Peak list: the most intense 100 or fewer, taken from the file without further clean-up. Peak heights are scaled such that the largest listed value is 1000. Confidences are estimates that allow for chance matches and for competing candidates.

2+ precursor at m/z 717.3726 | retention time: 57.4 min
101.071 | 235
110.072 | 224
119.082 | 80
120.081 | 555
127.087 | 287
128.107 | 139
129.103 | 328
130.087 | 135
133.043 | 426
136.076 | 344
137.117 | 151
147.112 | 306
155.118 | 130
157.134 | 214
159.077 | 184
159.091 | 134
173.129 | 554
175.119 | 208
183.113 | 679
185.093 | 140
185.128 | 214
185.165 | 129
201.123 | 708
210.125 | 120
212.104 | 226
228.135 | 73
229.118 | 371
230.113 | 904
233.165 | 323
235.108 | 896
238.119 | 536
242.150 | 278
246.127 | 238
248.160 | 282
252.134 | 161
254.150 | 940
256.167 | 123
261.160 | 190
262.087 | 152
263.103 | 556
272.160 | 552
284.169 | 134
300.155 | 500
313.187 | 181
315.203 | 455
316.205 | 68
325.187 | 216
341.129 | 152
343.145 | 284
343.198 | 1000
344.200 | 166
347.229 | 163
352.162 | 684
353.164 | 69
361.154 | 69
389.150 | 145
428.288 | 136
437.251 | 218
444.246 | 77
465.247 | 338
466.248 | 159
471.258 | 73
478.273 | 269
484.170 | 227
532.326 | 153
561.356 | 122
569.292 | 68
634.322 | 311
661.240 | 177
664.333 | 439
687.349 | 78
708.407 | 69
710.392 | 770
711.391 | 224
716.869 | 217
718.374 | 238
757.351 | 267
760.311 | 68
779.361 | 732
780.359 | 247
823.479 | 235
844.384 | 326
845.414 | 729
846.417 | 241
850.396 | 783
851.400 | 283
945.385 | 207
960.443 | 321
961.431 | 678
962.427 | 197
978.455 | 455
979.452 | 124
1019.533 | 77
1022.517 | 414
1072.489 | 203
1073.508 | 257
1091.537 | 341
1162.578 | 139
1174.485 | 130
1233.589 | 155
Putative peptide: ISAAIQAN[Deamidated]GEMVTK (0.99)
PTMs: deamidation on N8
Elemental formula: C60H104N16O22S
Precursor mass error: +5.2 ppm
Observed mass: 1432.731 Da
Stretches of unproven order: I1-S2, G9-E10
Peak identities: 343.198: b4; 254.150: b3-H2O; 230.113: int SAA; 850.396: y8; 779.361: y7; 201.123: b2; 183.113: b2-H2O; 961.431: y9-NH3; 173.129: a2; 272.160: b3; 315.203: a4; 978.455: y9; 664.333: y6; 1091.537: y10; 129.103: y1-H2O; 960.443: y9-H2O; 147.112: y1; 851.400: y8+i; 248.160: y2; 478.273: y4; 780.359: y7+i; 101.071: Q immonium; 212.104: int SAA-H2O; 325.187: b4-H2O; 962.427: y9-NH3+i; 313.187: int AIQ; 344.200: b4+i; 347.229: y3; 1162.578: y11; 130.087: y1-NH3; 979.452: y9+i; 256.167: int AAI; 316.205: a4+i

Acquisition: Organism: Homo sapiens. The sample: material: cultured cells; fraction: HILIC fraction 10. Peptides were fragmented with HCD.